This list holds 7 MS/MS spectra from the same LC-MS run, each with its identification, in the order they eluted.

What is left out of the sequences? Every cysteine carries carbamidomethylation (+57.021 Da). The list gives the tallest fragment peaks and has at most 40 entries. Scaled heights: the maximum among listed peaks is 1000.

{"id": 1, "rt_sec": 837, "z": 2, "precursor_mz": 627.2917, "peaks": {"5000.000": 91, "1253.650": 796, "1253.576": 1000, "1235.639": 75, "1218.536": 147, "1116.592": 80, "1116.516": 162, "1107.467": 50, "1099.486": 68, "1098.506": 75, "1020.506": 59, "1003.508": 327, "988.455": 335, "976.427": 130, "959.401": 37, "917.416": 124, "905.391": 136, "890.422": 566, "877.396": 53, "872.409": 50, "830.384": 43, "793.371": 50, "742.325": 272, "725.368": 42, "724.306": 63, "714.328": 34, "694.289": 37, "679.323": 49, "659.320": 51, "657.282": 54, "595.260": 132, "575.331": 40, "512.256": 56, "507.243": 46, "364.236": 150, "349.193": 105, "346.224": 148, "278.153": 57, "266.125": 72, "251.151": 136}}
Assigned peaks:
278.153  y2 +MK
349.193  y3 +A
512.256  y4 +Y
659.320  y5 +F
830.384  y7 +GN
917.416  y8 +S
988.455  y9 +A
1116.516  y10 +Q
266.125  b2 +HQ
595.260  b6
742.325  b7 +F
905.391  b8 +Y
976.427  b9 +A
1107.467  b10 +M
1098.506  y10-H2O
1099.486  y10-NH3
959.401  b9-NH3
714.328  a7
877.396  a8
1253.576  prec
Putative peptide: HQASGNFYAMK - 0.99
Chemical formula: C55H80N16O16S | Matched intensity: 50%
Probably mixed in: HLIPNATSGESK (2+, m/z 627.33): b2 251.151, b3 364.236, y5 507.243, b5 575.331, y7 679.323, y8 793.371, y9 890.422, y10 1003.508, b10 1020.506, y11 1116.592

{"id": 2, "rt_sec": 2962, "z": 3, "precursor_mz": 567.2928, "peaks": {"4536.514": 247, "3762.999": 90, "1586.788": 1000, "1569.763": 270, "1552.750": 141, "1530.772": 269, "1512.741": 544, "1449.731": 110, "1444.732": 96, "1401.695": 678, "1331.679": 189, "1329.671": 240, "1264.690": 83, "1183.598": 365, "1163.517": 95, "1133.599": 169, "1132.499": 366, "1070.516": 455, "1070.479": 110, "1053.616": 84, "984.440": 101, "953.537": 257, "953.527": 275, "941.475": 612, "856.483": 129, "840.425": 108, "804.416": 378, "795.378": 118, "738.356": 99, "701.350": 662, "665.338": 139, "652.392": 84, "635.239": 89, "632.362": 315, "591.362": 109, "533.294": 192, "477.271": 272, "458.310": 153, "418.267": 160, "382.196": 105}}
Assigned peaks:
418.267  y4
533.294  y5 +D
632.362  y6 +V
804.416  y8 +GD
941.475  y9 +H
1070.516  y10 +E
1183.598  y11 +L
1401.695  y13 +AF
701.350  y13(2+)
1586.788  y15 +GQ
1512.741  y14-NH3
1569.763  y15-NH3
Putative peptide: LGQAFLEHGDVDSALK - 0.99
Chemical formula: C75H118N20O25 | Matched intensity: 57%

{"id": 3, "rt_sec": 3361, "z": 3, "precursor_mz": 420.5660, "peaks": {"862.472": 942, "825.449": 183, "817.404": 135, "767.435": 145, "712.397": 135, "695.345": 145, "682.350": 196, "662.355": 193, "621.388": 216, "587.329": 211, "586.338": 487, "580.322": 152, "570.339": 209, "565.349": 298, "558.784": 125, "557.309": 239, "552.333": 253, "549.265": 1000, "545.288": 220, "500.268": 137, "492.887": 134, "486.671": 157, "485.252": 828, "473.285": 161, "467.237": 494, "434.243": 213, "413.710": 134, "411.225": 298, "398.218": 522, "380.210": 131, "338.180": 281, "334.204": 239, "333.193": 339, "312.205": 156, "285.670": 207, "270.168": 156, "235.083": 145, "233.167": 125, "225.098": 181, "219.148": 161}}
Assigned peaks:
333.193  y2 +WK
434.243  y3 +T
549.265  y4 +D
662.355  y5 +I
862.472  y7 +SL
500.268  y8(2+) +H
398.218  b3 +LFH
485.252  b4 +S
380.210  b3-H2O
467.237  b4-H2O
580.322  b5-H2O
233.167  a2
225.098  int. HS
Putative peptide: LFHSLIDTWK - 0.99
Chemical formula: C61H90N14O15 | Matched intensity: 49%

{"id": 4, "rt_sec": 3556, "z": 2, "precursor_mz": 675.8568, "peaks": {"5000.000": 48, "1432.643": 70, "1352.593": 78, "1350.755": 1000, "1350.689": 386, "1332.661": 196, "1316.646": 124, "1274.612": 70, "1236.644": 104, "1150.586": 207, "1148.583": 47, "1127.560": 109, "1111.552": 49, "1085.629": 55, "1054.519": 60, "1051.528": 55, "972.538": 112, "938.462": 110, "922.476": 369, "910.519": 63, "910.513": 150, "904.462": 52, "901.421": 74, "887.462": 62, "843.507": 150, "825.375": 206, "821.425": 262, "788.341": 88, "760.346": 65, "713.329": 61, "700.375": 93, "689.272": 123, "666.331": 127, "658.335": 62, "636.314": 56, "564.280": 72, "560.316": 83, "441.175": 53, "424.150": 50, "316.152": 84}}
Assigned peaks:
560.316  y5
821.425  y7 +FN
922.476  y8 +T
1150.586  y10 +DL
316.152  b3 +SID
904.462  y8-H2O
Putative peptide: SIDLTFNGISQR - 0.90
Chemical formula: C58H95N17O20 | Matched intensity: 20%

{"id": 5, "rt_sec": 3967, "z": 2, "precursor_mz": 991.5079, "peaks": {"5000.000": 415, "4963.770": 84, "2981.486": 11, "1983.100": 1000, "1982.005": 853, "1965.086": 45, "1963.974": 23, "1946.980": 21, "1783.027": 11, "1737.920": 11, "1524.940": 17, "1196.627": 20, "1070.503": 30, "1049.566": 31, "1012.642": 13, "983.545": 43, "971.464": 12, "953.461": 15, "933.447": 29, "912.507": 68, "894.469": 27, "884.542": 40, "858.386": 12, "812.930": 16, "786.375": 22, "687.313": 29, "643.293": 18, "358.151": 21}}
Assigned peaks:
912.507  y8
1049.566  y9 +H
1196.627  y10 +F
812.930  y14(2+)
894.469  y15(2+) +Y
358.151  b3 +GHY
687.313  b6 +ITD
786.375  b7 +V
933.447  b8 +F
1070.503  b9 +H
1982.005  prec
Putative peptide: GHYITDVFHPGLQGWVR - 0.90
Chemical formula: C93H132N26O23 | Matched intensity: 39%
Probably mixed in: EAEEALNTLKPSELVIVK (2+, m/z 992.06): b6 643.293, b8 858.386, y8 884.542, b9 971.464, y9 1012.642, y14 1524.940, b16 1737.920, y16 1783.027

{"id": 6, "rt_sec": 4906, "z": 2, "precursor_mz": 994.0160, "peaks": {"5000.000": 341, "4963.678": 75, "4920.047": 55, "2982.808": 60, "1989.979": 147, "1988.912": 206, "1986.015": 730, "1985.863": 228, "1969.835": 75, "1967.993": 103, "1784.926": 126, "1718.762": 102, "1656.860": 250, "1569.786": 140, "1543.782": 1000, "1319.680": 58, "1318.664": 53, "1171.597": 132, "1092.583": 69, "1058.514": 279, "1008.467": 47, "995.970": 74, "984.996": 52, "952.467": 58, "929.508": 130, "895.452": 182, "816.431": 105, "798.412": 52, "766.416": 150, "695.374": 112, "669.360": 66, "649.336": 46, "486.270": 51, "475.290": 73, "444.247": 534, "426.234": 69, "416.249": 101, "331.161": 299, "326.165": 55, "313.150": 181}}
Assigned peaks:
475.290  y5
695.374  y7 +GY
766.416  y8 +A
895.452  y9 +E
1058.514  y10 +Y
1171.597  y11 +L
1318.664  y12 +F
1543.782  y14 +PQ
1656.860  y15 +L
1784.926  y16 +Q
331.161  b3 +TTQ
444.247  b4 +L
669.360  b6 +PQ
816.431  b7 +F
929.508  b8 +L
1092.583  b9 +Y
313.150  b3-H2O
426.234  b4-H2O
798.412  b7-H2O
416.249  a4
984.996  prec-H2O(2+)
486.270  int. LPQF
649.336  int. PQFLY
Putative peptide: TTQLPQFLYEAGYTLGGK - 0.99
Chemical formula: C92H139N21O28 | Matched intensity: 62%

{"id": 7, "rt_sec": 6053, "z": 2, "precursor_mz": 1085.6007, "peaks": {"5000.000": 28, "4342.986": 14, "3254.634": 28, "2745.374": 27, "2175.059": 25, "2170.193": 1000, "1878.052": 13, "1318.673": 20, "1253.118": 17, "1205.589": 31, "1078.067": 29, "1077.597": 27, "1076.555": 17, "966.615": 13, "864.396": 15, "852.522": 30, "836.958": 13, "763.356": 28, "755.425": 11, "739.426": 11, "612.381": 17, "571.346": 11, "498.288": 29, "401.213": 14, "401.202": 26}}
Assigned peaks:
763.356  y6
864.396  y7 +T
1076.555  y9 +VL
1205.589  y10 +E
1318.673  y11 +L
836.958  y14(2+) +LQL
498.288  b5
739.426  b7 +LQ
852.522  b8 +L
2170.193  prec
Putative peptide: DGVILLQLLEVLTGNECKR - 0.90
Chemical formula: C94H164N26O30S | Matched intensity: 80%

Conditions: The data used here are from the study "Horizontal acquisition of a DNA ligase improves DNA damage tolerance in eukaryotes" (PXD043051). Source species: Adineta vaga. Sample details: material: whole animal soluble protein extract. enzyme=trypsin. Instrument for these spectra: timsTOF Pro.